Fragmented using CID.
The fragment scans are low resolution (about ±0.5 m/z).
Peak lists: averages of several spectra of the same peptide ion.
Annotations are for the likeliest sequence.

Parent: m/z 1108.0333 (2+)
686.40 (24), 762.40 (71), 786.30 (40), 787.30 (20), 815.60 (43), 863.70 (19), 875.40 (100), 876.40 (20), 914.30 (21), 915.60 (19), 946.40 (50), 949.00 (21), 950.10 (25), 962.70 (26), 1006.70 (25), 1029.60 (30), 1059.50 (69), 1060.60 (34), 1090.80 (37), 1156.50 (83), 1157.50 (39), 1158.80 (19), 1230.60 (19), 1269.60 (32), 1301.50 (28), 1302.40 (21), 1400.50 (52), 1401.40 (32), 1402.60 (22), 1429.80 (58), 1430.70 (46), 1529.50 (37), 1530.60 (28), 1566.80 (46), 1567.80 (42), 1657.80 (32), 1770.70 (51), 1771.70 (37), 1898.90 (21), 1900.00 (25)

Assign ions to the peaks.
686.40: y6
815.60: y7 +E
914.30: y8 +V
1156.50: y11 +GNA
1269.60: y12 +I
1429.80: y13 +C(cam)
1566.80: y14 +H
949.00: y18++
786.30: b8
946.40: b9 +C(cam)
1059.50: b10 +I
1230.60: b12 +GN
1301.50: b13 +A
1400.50: b14 +V
1529.50: b15 +E
1657.80: b16 +Q
1770.70: b17 +I
1898.90: b18 +Q
950.10: b18++
1006.70: b19++ +L
787.30: b8 iso1
1060.60: b10 iso1
1157.50: y11 iso1
1302.40: b13 iso1
1401.40: b14 iso1
1430.70: y13 iso1
1530.60: b15 iso1
1567.80: y14 iso1
1771.70: b17 iso1
1900.00: b18 iso1

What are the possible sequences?
#1 SAC(cam)ATSAHC(cam)IGNAVEQIQLGK	secure

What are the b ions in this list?
b8, b9, b10, b12, b13, b14, b15, b16, b17, b18 and b19.